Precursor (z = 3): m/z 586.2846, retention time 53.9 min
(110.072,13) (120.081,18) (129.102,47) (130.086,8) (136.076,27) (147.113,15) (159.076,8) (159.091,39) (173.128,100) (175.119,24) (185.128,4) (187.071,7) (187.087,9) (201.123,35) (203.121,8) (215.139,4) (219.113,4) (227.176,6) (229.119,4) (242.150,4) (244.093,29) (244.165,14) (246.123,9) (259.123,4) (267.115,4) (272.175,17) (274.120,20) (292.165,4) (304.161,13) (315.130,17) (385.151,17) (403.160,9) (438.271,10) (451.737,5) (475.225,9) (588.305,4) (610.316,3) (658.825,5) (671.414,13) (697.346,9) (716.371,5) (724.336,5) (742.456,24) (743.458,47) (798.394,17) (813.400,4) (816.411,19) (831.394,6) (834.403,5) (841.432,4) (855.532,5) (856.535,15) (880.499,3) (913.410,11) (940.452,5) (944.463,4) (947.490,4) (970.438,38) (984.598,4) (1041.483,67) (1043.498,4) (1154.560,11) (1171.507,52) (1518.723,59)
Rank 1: SLESWIAGDTSGDYKK (secure)
Modifications: none | Chemical formula: C77H117N19O28 | Calculated mass: 1755.8315 Da | Error: +0.2 ppm | Matched intensity: 49% | Protein match: Annexin (LOC412487, A0A7M7L4W3) | Measured neutral mass: 1755.832 Da | Stretches of unproven order: S1-L2, E3-W5, G12-D13, Y14-K15
What each peak is:
mz,ion
147.11,y1
438.27,y3
610.32,y5
697.35,y6
798.39,y7
913.41,y8
970.44,y9
1041.48,y10
1154.56,y11
201.12,b2
716.37,b6
129.10,y1-H2O
130.09,y1-NH3
173.13,a2
242.15,internal IAG
244.09,internal AGD
385.15,internal ESW-H2O
403.16,internal ESW
136.08,imm(Y)
159.09,imm(W)

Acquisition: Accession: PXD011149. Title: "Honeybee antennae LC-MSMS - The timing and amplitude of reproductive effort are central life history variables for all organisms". Organism: Apis mellifera. Enzyme used for proteolysis: trypsin. Instrument used: Q Exactive.